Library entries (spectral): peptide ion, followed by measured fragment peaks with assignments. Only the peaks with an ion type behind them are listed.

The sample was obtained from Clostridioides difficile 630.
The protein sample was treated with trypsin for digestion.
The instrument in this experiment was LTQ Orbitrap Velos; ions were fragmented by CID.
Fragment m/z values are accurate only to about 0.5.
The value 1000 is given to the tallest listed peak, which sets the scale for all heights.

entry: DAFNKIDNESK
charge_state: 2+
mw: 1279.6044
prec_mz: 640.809
msms:
- [234.1, 92, "y2"]
- [474.4, 89, "y8++"]
- [477.3, 212, "y4"]
- [548.0, 334, "y9++"]
- [559.4, 72, "b5-NH3"]
- [576.4, 319, "b5"]
- [577.4, 108, "b5 13C"]
- [583.5, 531, "y10++"]
- [592.5, 163, "y5"]
- [593.4, 42, "y5 13C"]
- [632.1, 1000, "p-H2O++"]
- [689.4, 106, "b6"]
- [705.4, 321, "y6"]
- [706.4, 87, "y6 13C"]
- [786.5, 46, "b7-H2O"]
- [787.5, 48, "b7-NH3"]
- [804.5, 193, "b7"]
- [805.5, 51, "b7 13C"]
- [833.5, 131, "y7"]
- [834.6, 47, "y7 13C"]
- [918.5, 92, "b8"]
- [947.6, 135, "y8"]
- [948.5, 60, "y8 13C"]
- [1019.6, 75, "a9"]
- [1030.5, 67, "b9-NH3"]
- [1047.6, 131, "b9"]
- [1048.6, 62, "b9 13C"]
- [1134.6, 85, "b10"]
Confidence in the match: 0.99